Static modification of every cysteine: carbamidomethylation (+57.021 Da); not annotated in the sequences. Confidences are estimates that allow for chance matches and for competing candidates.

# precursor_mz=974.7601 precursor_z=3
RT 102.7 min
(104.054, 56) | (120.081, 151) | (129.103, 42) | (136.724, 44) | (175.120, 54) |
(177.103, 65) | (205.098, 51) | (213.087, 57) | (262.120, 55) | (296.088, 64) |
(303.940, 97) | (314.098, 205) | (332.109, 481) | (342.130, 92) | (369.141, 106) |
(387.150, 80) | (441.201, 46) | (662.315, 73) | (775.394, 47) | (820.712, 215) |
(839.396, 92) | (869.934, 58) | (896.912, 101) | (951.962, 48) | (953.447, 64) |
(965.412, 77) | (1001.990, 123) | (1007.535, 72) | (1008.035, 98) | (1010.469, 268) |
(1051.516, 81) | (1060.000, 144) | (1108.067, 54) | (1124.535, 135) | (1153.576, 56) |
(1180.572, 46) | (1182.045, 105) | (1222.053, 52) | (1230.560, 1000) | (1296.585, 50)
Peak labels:
imm M	104.054
y1	175.120
PD internal	213.087
b3-H2O	314.098
b3	332.109
PDE internal	342.130
PDEV internal	441.201
y13++	839.396
y14++	896.912
y15++	953.447
y7	965.412
y16++	1010.469
y17++	1060.000
y18++	1124.535
y19++	1182.045
y20-NH3++	1222.053
y20++	1230.560
First choice: ESDMPDEVNIDELLELDSEEERCR (90%)
Monoisotopic mass: 2921.2543 Da
Share of listed intensity explained: 63%
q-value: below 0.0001
From protein: Protein phosphatase 1 regulatory subunit 14A (Ppp1r14a, Q91VC7)
Residues: 68-91

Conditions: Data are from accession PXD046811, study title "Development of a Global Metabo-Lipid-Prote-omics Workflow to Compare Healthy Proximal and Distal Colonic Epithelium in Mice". The origin of the sample is Mus musculus. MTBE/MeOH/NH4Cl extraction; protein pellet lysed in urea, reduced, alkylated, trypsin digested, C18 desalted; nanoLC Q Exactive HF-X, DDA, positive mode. Recorded for this sample: genotype: wild type; health: healthy. Enzyme used for proteolysis: trypsin. Measured on Q Exactive HF-X (HCD).